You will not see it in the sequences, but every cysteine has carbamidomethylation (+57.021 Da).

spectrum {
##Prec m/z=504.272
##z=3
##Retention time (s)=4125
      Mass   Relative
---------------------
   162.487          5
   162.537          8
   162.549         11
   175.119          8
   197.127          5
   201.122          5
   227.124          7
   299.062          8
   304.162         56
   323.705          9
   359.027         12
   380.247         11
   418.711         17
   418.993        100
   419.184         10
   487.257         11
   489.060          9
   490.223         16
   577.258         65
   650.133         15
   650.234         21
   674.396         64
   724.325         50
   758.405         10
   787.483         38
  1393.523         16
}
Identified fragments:
y1	175.119
y2	304.162
y3	419.184
y4	490.223
y5	577.258
y6	724.325
b5	674.396
b6	787.483
Top hit: LYRQILFSADER, probability 0.99
Monoisotopic mass: 1509.7940 Da | Share of listed intensity explained: 52% | Bond coverage: 7 of 11 | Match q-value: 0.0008 | Protein: Fructose-bisphosphate aldolase (LOC113070062, A0A6P6MRH0) | Position in protein: 58-69 | Observed mass: 1509.794 Da

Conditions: Derived from Carassius carassius. Cleavage enzyme: trypsin. These spectra were measured on Q Exactive.